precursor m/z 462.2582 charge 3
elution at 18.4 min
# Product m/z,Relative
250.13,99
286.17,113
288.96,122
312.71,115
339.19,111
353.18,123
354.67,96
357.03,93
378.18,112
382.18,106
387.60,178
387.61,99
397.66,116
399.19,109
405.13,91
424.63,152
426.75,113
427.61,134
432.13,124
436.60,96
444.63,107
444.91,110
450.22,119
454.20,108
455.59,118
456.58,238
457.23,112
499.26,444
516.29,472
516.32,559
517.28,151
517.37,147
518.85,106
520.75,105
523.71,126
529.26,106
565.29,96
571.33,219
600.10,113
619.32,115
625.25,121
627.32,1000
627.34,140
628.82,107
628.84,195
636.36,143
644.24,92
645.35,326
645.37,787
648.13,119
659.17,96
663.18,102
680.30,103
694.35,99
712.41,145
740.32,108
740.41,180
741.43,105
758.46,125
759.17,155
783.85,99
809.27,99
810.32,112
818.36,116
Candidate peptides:
1) IRNDQLENVRK, 0.98
Calculated monoisotopic mass: 1383.7583 Da | Bond coverage: 5 of 10 | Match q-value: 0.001 | Measured neutral mass: 1383.753 Da | Order not shown by the fragments: R2-D4, N8-K11
Assigned peaks:
627.32 → b5
645.37 → y5
516.32 → y4
499.26 → b4
456.58 → precursor-NH3+++
740.41 → b6
712.41 → a6
636.36 → y10++
627.34 → y10-H2O++
758.46 → y6
741.43 → y6-NH3
250.13 → b4++

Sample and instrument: Organism: Candidatus Lokiarchaeum ossiferum. Protease: trypsin. Data were collected on timsTOF HT.